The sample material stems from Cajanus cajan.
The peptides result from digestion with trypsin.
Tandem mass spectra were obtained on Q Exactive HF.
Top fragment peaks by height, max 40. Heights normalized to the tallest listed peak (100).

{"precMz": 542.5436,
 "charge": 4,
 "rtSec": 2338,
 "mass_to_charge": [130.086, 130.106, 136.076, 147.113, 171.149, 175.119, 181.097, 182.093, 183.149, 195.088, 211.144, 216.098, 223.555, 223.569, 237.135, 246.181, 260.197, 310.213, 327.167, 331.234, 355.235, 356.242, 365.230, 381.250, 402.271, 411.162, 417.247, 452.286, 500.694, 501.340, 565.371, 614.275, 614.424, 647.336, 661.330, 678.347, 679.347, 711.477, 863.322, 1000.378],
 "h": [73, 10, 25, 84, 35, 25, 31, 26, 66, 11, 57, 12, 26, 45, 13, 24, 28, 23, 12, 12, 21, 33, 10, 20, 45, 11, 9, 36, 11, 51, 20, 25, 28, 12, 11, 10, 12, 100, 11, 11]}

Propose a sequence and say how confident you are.
KVHGTDKGC(+57.02)EDTKPLVAALK
Reliability: very strong, 99%

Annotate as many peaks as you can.
130.09 -> y1-NH3; 147.11 -> y1; 195.09 -> internal HG; 211.14 -> b2-NH3; 237.14 -> internal VH; 260.20 -> y2; 310.21 -> internal PLV; 331.23 -> y3; 355.24 -> internal LVAA; 356.24 -> y7++; 365.23 -> b3; 381.25 -> internal PLVA; 402.27 -> y4; 411.16 -> internal HGTD; 452.29 -> internal PLVAA; 501.34 -> y5; 565.37 -> internal PLVAAL; 614.28 -> b11++; 614.42 -> y6; 647.34 -> y18+++; 711.48 -> y7

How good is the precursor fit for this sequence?
The deviation from the calculated m/z of 542.5439 is -0.6 ppm.

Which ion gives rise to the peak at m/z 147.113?
Peak m/z 147.113 -> y1: the last residue (K), charge 1+.